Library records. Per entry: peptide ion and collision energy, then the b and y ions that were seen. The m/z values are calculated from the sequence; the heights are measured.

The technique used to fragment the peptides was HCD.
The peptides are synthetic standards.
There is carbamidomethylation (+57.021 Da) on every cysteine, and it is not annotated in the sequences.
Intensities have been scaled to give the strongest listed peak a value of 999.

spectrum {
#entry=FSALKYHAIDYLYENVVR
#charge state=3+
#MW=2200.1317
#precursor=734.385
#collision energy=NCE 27
      m/z       int assignment
 1491.759        20      y12+
 1422.742        30      b12+
 1354.700        50      y11+
 1309.658        30      b11+
 1283.663       120      y10+
 1170.579       380       y9+
 1146.594        60      b10+
 1055.552       270       y8+
 1031.567        30       b9+
 1027.539        90     y17++
  984.023       150     y16++
  964.483        10     b16++
  948.504        80     y15++
  918.483       110       b8+
  914.949        30     b15++
  892.489       370       y7+
  891.962       120     y14++
  857.927        20     b14++
  847.446        70       b7+
  827.915        40     y13++
  793.406        50     b13++
  779.405       999       y6+
  746.383        30     y12++
  711.874       240     b12++
  710.387        30       b6+
  655.332       390     b11++
  642.335        50     y10++
  616.341       340       y5+
  573.801       559     b10++
  528.280        10      y8++
  516.287       160      b9++
  487.299       210       y4+
  459.745       290      b8++
  446.748        20      y7++
  424.227       140      b7++
  419.229        50       b4+
  390.206        60      y6++
  373.256        30       y3+
  306.145       100       b3+
  274.187        50       y2+
  235.108       170       b2+
  175.119       100       y1+
}

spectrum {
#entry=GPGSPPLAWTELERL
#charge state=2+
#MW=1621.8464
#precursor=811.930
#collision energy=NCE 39
      m/z       int assignment
 1468.779       140      y13+
 1411.758        50      y12+
 1324.726       799      y11+
 1227.673       999      y10+
 1130.620       370       y9+
 1017.536       839       y8+
  946.499       569       y7+
  760.420       470       y6+
  677.362        20       b8+
  662.867       659     y11++
  659.372       160       y5+
  614.340       140     y10++
  606.325       350       b7+
  530.330       260       y4+
  417.246       150       y3+
  396.188        40       b5+
  299.135       280       b4+
  288.203       310       y2+
  212.103       270       b3+
  155.081       669       b2+
  132.102        30       y1+
}

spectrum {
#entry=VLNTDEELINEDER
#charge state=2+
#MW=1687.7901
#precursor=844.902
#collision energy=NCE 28
      m/z       int assignment
 1476.645       539      y12+
 1362.602       480      y11+
 1261.554       569      y10+
 1146.527       509       y9+
 1027.531        20       b9+
 1017.485       519       y8+
  914.447        80       b8+
  888.442       599       y7+
  801.362        90       b7+
  795.368        30     y13++
  775.358       829       y6+
  738.826        40     y12++
  662.274       999       y5+
  548.231       150       y4+
  543.277       100       b5+
  428.250        80       b4+
  419.188       160       y3+
  327.203       190       b3+
  304.162       400       y2+
  213.160       420       b2+
  175.119       100       y1+
}

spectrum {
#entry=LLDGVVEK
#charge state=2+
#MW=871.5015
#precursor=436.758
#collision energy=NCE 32
      m/z       int assignment
  759.425       490       y7+
  646.341       999       y6+
  531.314       330       y5+
  474.292        50       y4+
  375.224       400       y3+
  276.155       330       y2+
  227.175       110       b2+
  147.113       150       y1+
}

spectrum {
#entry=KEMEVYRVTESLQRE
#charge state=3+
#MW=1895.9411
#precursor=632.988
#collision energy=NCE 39
      m/z       int assignment
  961.495       203       y8+
  884.930       593     y14++
  862.427       234       y7+
  820.409       999     y13++
  797.401        31     b13++
  761.379       109       y6+
  754.889       234     y12++
  733.371        78     b12++
  690.367       375     y11++
  640.833       109     y10++
  633.313       172     b10++
  632.336       296       y5+
  559.302        47      y9++
  545.304        62       y4+
  432.220        78       y3+
  389.185        31       b3+
  304.162        94       y2+
  258.145        94       b2+
  148.060       234       y1+
}

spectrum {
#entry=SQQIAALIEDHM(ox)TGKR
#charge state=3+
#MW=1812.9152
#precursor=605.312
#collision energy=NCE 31
      m/z       int assignment
 1357.689        75      y12+
 1215.615        50      y10+
 1102.531       175       y9+
  989.447       275       y8+
  860.404        75       y7+
  799.920       724     y14++
  745.377       175       y6+
  735.890       599     y13++
  679.348       999     y12++
  643.830       425     y11++
  608.318       325       y5+
  551.769       200      y9++
  495.227       100      y8++
  461.283        50       y4+
  457.241        75       b4+
  430.706        25      y7++
  373.192        75      y6++
  344.156       375       b3+
  216.098       774       b2+
  175.119       250       y1+
}

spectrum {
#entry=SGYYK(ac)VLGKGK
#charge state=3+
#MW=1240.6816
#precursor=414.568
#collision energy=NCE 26
      m/z       int assignment
  934.572       100       y8+
  771.509       270       y7+
  740.361        40       b6+
  641.293       100       b5+
  601.403       539       y6+
  577.832       529     y10++
  549.321       519      y9++
  502.335       559       y5+
  471.187        70       b4+
  467.790       999      y8++
  389.251       470       y4+
  386.258       350      y7++
  332.229        50       y3+
  321.150        30      b5++
  308.124       160       b3+
  301.205        20      y6++
  251.671        60      y5++
  204.134       150       y2+
  195.129        10      y4++
  147.113        50       y1+
  145.061       240       b2+
}

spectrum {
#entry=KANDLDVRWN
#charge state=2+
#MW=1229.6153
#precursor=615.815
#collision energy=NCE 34
      m/z       int assignment
 1102.528       904       y9+
 1031.490       526       y8+
  917.448       364       y7+
  912.490        27       b8+
  802.421       391       y6+
  756.389        27       b7+
  689.337       283       y5+
  657.320       229       b6+
  574.310       999       y4+
  549.788        40      b9++
  542.293        94       b5+
  475.241       148       y3+
  456.749        81      b8++
  429.209       162       b4+
  319.140        40       y2+
  314.182        54       b3+
  200.139       135       b2+
  133.061       175       y1+
}

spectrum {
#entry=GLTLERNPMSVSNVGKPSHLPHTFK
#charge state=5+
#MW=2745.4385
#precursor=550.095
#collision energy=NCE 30
      m/z       int assignment
 1063.568       403       y9+
  867.968       483     y16++
  859.452       210    y23+++
  824.452       193     y15++
  788.074       193    y21+++
  784.431       274       b7+
  774.918       983     y14++
  742.425        64       y6+
  731.402       338     y13++
  674.380       290     y12++
  629.341       999       y5+
  624.846       532     y11++
  596.335        64     y10++
  578.981       226    y16+++
  532.288       644       y4+
  516.948       129    y14+++
  514.287       161       b5+
  441.246       129      b8++
  395.229       145       y3+
  315.174       258      y5++
  272.160       177       b3+
  171.113       403       b2+
  147.113       193       y1+
}